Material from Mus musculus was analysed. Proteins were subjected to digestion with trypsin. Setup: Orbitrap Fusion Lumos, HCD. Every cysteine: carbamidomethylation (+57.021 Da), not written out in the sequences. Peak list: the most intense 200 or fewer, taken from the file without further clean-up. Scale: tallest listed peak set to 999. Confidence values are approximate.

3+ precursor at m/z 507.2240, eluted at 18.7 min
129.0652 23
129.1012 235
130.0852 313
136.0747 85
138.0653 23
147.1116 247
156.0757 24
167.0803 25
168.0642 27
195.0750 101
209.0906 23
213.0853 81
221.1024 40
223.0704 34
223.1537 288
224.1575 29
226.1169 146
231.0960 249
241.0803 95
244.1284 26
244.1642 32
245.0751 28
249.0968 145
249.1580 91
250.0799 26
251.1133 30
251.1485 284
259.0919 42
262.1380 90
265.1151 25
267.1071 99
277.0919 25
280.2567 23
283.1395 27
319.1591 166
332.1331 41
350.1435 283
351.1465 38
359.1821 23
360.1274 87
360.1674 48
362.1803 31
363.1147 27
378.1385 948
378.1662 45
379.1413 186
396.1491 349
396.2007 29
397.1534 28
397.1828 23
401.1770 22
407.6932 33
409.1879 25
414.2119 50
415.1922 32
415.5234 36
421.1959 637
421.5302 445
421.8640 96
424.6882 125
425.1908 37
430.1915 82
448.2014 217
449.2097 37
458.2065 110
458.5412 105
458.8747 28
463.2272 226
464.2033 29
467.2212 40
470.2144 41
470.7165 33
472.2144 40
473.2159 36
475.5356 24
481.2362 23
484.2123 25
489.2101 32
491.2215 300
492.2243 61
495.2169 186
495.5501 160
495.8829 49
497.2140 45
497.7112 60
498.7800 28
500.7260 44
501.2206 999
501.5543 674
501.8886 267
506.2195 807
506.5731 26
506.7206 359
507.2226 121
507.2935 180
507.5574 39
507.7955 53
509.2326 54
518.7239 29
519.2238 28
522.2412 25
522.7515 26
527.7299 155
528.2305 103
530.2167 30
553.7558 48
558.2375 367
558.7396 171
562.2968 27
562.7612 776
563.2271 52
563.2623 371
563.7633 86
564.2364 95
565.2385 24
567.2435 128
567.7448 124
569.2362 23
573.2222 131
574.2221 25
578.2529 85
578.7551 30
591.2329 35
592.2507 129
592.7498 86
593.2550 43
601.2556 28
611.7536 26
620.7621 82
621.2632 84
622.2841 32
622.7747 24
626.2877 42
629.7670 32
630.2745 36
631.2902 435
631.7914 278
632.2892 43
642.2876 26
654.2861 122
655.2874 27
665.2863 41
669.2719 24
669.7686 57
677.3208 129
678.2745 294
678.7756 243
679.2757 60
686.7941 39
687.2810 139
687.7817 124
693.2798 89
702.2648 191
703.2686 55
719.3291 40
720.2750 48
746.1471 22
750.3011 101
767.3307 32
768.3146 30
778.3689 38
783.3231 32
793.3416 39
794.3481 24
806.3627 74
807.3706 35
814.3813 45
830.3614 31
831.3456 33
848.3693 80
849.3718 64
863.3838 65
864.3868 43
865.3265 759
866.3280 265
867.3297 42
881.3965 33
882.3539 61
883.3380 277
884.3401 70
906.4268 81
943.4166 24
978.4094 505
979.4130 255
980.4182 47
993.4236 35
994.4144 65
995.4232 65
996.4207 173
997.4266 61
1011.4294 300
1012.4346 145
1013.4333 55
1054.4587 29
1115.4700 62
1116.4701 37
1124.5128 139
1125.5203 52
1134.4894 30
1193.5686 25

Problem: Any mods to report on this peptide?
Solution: No, nothing to report.

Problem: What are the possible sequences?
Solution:
1. EEHLYERDEGDK (prob. 99%)

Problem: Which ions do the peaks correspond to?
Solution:
129.1012: y1-H2O
130.0852: y1-NH3
136.0747: imm(Y)
147.1116: y1
223.1537: int HL-CO
224.1575: int HL-CO 13C
231.0960: a2
241.0803: b2-H2O
244.1284: y2-H2O
245.0751: int DE
249.0968: int EH-H2O
251.1485: int HL
259.0919: b2
262.1380: y2
267.1071: int EH
319.1591: y3
360.1674: y6++
378.1385: b3-H2O
379.1413: b3-H2O 13C
396.1491: b3
397.1534: b3 13C
401.1770: int ERD
414.2119: int HLY
421.1959: y10+++
421.5302: y10+++ 13C
421.8640: y10+++ 13C2
424.6882: y7++
425.1908: y7++ 13C
430.1915: y4-H2O
448.2014: y4
449.2097: int YER
470.2144: b7-H2O++
470.7165: b7-H2O++ 13C
481.2362: a4
491.2215: b4-H2O
492.2243: b4-H2O 13C
497.2140: y8-H2O++
497.7112: y8-NH3++
501.2206: parent-H2O+++
501.5543: parent-H2O+++ 13C
501.8886: parent-H2O+++ 13C2
507.2226: parent+++
507.5574: parent+++ 13C
509.2326: b4
527.7299: b8-H2O++
528.2305: b8-H2O++ 13C
530.2167: int ERDE
553.7558: y9-H2O++
562.2968: int LYER
562.7612: y9++
563.2271: y5
563.2623: y9++ 13C
563.7633: y9++ 13C2
564.2364: int YERD
565.2385: int YERD 13C
592.2507: b9-H2O++
592.7498: b9-H2O++ 13C
593.2550: b9-H2O++ 13C2
601.2556: b9++
620.7621: b10-H2O++
621.2632: b10-H2O++ 13C
622.2841: y10-H2O++
622.7747: y10-NH3++
629.7670: b10++
630.2745: b10++ 13C
631.2902: y10++
631.7914: y10++ 13C
632.2892: y10++ 13C2
654.2861: b5-H2O
655.2874: b5-H2O 13C
678.2745: b11-H2O++
678.7756: b11-H2O++ 13C
679.2757: b11-H2O++ 13C2
687.2810: b11++
687.7817: b11++ 13C
719.3291: y6
783.3231: b6-H2O
830.3614: y7-H2O
831.3456: y7-NH3
848.3693: y7
849.3718: y7 13C
993.4236: y8-H2O
994.4144: y8-NH3
995.4232: y8-NH3 13C
1011.4294: y8
1012.4346: y8 13C
1013.4333: y8 13C2
1054.4587: b8-H2O
1124.5128: y9
1125.5203: y9 13C